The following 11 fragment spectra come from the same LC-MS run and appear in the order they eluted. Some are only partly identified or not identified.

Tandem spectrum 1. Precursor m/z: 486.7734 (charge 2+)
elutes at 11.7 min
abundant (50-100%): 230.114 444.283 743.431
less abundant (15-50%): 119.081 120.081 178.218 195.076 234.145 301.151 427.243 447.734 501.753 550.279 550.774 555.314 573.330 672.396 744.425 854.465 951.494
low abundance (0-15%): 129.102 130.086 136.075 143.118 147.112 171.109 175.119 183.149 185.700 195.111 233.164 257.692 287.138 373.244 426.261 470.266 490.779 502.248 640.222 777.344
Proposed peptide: TQAVEPLSK, probability 0.98
Error: +3.6 ppm; Matched intensity: 54%; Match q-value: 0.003; Source protein: Uncharacterized protein (I4F81_000807, A0ACC3BJS5); Order not shown by the fragments: T1-Q2, P6-L7
Fragment matches:
mz,ion
147.112,y1
234.145,y2
444.283,y4
573.330,y5
672.396,y6
743.431,y7
230.114,b2
301.151,b3
129.102,y1-H2O
130.086,y1-NH3
555.314,y5-H2O
854.465,y8-NH3
427.243,y8-H2O(2+)

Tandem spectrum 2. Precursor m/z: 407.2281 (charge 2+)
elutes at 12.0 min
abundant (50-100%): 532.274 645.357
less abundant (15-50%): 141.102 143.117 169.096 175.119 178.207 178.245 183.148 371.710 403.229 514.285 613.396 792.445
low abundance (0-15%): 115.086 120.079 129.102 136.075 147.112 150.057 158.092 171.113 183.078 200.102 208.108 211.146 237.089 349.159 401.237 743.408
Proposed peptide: APIEVER, probability 0.90
Error: +3.0 ppm; Matched intensity: 60%; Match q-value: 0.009; Source protein: Uncharacterized protein (I4F81_008114, A0ACC3C633); Order not shown by the fragments: V5-E6
Fragment matches:
mz,ion
175.119,y1
403.229,y3
532.274,y4
645.357,y5
371.710,y6(2+)
169.096,b2
158.092,y1-NH3
141.102,a2
183.148,internal PI-CO
211.146,internal PI

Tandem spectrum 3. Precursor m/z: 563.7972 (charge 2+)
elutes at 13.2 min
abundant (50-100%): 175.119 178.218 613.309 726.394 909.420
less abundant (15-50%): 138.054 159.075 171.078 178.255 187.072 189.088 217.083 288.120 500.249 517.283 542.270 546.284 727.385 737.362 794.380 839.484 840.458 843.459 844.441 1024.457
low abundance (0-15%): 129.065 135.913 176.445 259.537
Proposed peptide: TGELLAETHR, probability 0.98
Error: +1.8 ppm; Matched intensity: 35%; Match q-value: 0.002; Source protein: Uncharacterized protein (I4F81_005938, A0ACC3C0Q2); Order not shown by the fragments: T1-G2, E7-H9
Fragment matches:
mz,ion
175.119,y1
542.270,y4
613.309,y5
726.394,y6
839.484,y7
159.075,b2
288.120,b3

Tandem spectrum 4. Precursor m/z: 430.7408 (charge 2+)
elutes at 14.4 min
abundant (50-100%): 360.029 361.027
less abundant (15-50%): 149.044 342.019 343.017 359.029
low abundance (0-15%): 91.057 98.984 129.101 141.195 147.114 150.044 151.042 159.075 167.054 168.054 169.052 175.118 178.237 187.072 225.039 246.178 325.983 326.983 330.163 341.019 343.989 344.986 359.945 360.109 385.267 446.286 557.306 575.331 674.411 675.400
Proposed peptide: DAVETVVK, probability 0.50; alternatively other, probability 0.50
Fragment matches:
mz,ion
147.114,y1
246.178,y2
575.331,y5
674.411,y6
187.072,b2
129.101,y1-H2O
159.075,a2

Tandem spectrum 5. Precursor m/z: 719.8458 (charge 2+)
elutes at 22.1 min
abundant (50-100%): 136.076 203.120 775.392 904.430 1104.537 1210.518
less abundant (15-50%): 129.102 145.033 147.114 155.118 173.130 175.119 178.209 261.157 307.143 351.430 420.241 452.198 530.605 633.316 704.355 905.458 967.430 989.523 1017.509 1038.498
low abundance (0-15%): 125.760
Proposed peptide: GGGYSLEAASGEVNK, probability 0.99
Error: +2.4 ppm; Matched intensity: 46%; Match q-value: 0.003; Source protein: Uncharacterized protein (I4F81_009712, A0ACC3CAT4); Order not shown by the fragments: G1-Y4, S10-V13
Fragment matches:
mz,ion
147.114,y1
261.157,y2
633.316,y6
704.355,y7
775.392,y8
904.430,y9
1017.509,y10
1104.537,y11
129.102,y1-H2O
136.076,immonium Y

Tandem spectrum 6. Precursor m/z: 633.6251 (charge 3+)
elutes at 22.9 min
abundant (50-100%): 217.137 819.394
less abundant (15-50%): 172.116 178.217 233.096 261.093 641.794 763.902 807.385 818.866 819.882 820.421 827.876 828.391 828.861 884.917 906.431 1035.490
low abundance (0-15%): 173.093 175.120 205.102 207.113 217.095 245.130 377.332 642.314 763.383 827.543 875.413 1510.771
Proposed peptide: unidentified

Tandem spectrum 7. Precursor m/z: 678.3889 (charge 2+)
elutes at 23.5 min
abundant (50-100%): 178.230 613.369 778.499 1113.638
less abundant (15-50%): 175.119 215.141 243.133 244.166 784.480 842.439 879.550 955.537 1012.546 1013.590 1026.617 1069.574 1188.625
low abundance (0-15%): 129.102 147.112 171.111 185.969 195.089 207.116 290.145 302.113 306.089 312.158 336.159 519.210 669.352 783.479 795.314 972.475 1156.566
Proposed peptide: LESFTPARPLPK, probability 0.95
Error: +1.7 ppm; Matched intensity: 38%; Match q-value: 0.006; Source protein: Uncharacterized protein (I4F81_001410, A0ACC3BLI4); Order not shown by the fragments: L1-E2, P6-L10
Fragment matches:
mz,ion
147.112,y1
244.166,y2
778.499,y7
879.550,y8
1026.617,y9
1113.638,y10
243.133,b2
129.102,y1-H2O
312.158,b3-H2O
215.141,a2

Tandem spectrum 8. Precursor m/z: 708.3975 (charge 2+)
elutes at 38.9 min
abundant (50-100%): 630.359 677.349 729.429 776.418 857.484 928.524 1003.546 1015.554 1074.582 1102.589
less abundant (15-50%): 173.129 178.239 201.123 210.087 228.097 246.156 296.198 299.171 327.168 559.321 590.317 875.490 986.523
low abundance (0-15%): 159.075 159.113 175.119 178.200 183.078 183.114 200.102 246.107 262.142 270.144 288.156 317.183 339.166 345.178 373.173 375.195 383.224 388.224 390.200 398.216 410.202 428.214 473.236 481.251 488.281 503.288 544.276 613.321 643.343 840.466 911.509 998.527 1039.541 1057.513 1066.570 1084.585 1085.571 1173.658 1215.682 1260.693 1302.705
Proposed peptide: KTADAEIKALEAR, probability 0.35; alternatively other, probability 0.65
Fragment matches:
mz,ion
175.119,y1
246.156,y2
375.195,y3
488.281,y4
559.321,y5
857.484,b8

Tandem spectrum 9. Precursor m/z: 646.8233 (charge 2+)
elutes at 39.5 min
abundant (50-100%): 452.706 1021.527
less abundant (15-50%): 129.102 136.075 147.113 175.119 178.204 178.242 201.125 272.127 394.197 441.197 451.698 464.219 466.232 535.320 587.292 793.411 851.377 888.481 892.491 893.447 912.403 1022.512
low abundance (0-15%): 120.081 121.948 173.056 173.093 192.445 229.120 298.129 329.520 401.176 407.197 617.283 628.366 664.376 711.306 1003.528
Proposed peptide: DGVEVEEFQLK, probability 0.99
Error: +1.9 ppm; Matched intensity: 33%; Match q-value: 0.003; Source protein: Uncharacterized protein (I4F81_001083, A0ACC3BKI5); Order not shown by the fragments: D1-G2, F8-L10
Fragment matches:
mz,ion
147.113,y1
535.320,y4
664.376,y5
793.411,y6
892.491,y7
1021.527,y8
173.056,b2
272.127,b3
129.102,y1-H2O
1003.528,y8-H2O
120.081,immonium F

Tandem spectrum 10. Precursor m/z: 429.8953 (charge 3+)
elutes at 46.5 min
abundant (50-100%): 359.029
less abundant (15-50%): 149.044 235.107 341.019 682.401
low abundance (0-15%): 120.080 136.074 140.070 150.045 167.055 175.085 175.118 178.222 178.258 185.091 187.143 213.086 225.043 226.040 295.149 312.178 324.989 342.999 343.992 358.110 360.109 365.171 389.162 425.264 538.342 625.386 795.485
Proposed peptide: DFETIGSLLHR, probability 0.98
Error: +1.7 ppm; Matched intensity: 22%; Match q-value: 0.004; Source protein: glycine hydroxymethyltransferase (A0A344TAZ9); Order not shown by the fragments: D1-T4
Fragment matches:
mz,ion
175.118,y1
312.178,y2
425.264,y3
538.342,y4
625.386,y5
682.401,y6
795.485,y7
295.149,y2-NH3
235.107,a2
120.080,immonium F

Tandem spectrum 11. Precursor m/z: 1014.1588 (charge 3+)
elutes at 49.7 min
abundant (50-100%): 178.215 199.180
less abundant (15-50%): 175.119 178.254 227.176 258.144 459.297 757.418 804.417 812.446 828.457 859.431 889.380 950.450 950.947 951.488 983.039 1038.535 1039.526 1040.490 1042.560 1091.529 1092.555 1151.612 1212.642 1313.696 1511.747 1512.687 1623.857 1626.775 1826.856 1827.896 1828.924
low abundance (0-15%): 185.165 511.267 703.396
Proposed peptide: LIVMYDDNHISIDGSTDISFTEDVGKR, probability 0.90
Error: +1.7 ppm; Matched intensity: 36%; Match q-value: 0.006; Source protein: Uncharacterized protein (I4F81_011448, A0ACC3CFC2); Order not shown by the fragments: V3-I10, S11-I12, G14-D17, T21-D23, V24-K26
Fragment matches:
mz,ion
175.119,y1
459.297,y4
804.417,y7
951.488,y8
1038.535,y9
1151.612,y10
1511.747,y14
1626.775,y15
1826.856,y17
227.176,b2
1512.687,b13-NH3
199.180,a2

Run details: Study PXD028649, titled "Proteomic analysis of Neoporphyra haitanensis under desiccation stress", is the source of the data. The material is from Pyropia haitanensis. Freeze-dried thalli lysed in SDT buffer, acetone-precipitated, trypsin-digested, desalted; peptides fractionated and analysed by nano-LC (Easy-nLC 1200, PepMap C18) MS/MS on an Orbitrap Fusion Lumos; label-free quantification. Experimental condition: material: thalli; treatment: desiccation to 5% relative water content. Proteolysis: trypsin. Spectra were acquired by HCD fragmentation; the instrument was Orbitrap Fusion Lumos.